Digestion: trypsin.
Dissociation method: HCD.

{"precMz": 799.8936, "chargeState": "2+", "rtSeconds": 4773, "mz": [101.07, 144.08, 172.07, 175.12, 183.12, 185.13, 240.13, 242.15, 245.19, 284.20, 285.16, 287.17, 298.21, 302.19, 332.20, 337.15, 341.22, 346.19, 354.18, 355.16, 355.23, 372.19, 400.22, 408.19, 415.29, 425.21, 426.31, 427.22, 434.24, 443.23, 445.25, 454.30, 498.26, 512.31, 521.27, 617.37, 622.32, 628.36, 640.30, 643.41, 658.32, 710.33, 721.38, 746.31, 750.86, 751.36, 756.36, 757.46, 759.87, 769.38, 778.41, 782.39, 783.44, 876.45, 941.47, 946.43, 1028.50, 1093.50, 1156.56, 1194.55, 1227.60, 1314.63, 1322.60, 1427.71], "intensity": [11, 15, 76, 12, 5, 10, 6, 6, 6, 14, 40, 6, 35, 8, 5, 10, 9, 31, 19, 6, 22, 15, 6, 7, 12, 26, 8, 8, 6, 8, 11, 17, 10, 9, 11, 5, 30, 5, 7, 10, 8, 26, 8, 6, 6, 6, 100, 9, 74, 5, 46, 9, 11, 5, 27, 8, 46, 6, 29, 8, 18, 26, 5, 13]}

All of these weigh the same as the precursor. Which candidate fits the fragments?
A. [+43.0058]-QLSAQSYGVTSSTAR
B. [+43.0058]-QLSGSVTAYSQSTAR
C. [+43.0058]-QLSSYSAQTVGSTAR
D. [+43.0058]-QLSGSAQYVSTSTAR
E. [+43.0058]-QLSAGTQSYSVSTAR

A
b and y ions matched: 17 for A, 8 for B, 9 for C, 10 for D and 10 for E.

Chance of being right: 99%
Identified fragments:
172.07: b(1)
1028.50: y(10)
778.41: y(8)
285.16: b(2)
622.32: y(6)
1156.56: y(11)
941.47: y(9)
425.21: b(4)-18
1314.63: y(13)
354.18: b(3)-18
1227.60: y(12)
144.08: a(1)
372.19: b(3)
1427.71: y(14)
175.12: y(1)
101.07: imm. Q
521.27: y(5)
443.23: b(4)
721.38: y(7)
658.32: b(6)
640.30: b(6)-18
400.22: int(LSAQ)
434.24: y(4)
355.16: b(3)-17